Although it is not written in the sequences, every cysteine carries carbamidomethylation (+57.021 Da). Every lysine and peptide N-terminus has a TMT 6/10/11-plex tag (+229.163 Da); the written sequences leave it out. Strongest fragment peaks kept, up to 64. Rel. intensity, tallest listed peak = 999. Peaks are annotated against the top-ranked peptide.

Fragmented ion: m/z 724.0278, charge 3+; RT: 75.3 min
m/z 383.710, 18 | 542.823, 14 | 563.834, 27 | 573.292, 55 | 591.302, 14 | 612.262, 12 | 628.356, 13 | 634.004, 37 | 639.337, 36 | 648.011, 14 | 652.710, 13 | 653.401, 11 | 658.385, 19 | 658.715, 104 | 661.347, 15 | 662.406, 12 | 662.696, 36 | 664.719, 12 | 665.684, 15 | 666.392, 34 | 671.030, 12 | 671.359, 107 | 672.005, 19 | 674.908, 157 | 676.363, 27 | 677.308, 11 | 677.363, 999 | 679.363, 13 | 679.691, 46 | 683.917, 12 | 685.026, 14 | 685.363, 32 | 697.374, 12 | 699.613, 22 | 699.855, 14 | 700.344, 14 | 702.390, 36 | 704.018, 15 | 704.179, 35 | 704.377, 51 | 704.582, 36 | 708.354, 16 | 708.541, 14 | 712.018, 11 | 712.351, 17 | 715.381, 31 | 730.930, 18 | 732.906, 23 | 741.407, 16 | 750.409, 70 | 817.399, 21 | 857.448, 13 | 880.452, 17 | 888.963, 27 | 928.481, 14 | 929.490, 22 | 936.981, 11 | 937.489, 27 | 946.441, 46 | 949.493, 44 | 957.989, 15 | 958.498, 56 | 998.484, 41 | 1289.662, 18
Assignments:
y9-H3PO4++	563.834
b3-H2O	573.292
b3	591.302
y10-H3PO4++	628.356
y12-H3PO4++	741.407
b5	817.399
y14-H3PO4++	857.448
b6	946.441
b14-H3PO4++	949.493
b14++	998.484
Best candidate: EMTPEEIVNS(+79.97)RPFRR
Assignment confidence: 0.90
Mass error: +0.5 ppm | Share of listed intensity explained: 10% | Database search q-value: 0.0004 | Source protein: DNA/RNA-binding protein ALBA1 (ALBA1, Q8IAX8) | Position in protein: 127-141 | Order taken from the database: E1-T3, P4-E5, I7-R14

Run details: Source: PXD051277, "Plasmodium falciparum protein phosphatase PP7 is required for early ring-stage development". Source organism: Plasmodium falciparum 3D7. The study examines the role of the calcium-dependent phosphatase PP7 in asexual blood-stage Plasmodium falciparum using a rapamycin-inducible DiCre gene disruption line. Schizonts from vehicle (DMSO) and rapamycin-treated PP7-HA:loxP parasites (five replicates each) were pooled into one TMT10plex set for phosphoproteomics, so each run mixes both conditions. Sample conditions: strain: 3D7 DiCre PP7-HA:loxP; material: schizonts (saponin-lysed parasite pellet); medium: RPMI 1640 with Albumax II in human erythrocytes; extract: SMOAC phosphopeptide enrichment, basic reversed-phase fractionation; tmt channels: vehicle (DMSO) vs rapamycin-induced PP7 disruption, 5 each; fraction: fraction 4. Peptides were generated by digestion with trypsin. Instrument: Orbitrap Eclipse; fragmentation: CID.